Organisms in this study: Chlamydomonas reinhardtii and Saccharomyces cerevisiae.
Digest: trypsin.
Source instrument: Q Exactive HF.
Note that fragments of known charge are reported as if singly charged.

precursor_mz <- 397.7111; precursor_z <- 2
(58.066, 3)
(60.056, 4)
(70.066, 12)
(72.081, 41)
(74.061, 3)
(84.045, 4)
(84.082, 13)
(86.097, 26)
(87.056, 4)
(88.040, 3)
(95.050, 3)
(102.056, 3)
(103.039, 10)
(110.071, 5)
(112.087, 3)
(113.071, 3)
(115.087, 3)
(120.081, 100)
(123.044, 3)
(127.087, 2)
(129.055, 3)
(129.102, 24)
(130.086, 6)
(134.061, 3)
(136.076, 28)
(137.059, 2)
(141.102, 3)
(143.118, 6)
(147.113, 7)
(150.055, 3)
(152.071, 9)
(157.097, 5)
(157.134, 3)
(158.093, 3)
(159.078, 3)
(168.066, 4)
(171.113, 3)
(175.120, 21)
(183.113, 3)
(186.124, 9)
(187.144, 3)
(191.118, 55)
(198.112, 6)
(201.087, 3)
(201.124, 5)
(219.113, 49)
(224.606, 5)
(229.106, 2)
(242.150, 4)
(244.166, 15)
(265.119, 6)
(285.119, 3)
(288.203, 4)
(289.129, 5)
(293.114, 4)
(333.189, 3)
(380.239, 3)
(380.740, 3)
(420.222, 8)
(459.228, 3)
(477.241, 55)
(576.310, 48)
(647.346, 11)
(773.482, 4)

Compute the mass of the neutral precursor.
793.408 Da, which is the difference m/z − 1.00728 multiplied by 2.

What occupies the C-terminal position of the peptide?
Arginine, R.

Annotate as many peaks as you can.
y1 (175.12) | y3 (333.19) | y4 (420.22) | y5 (477.24) | y6 (576.31) | y7 (647.35) | b2 (219.11) | y1-NH3 (158.09) | y5-H2O (459.23) | a2 (191.12) | internal VG-CO (129.10) | internal AV-CO (143.12) | internal VG (157.10) | internal SA (159.08) | internal AV (171.11) | immonium V (72.08) | immonium R-NH3 (112.09) | immonium F (120.08)

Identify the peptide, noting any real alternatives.
FAVGSSAR
Confidence: 0.99
Competing matches: none close

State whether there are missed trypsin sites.
It has none.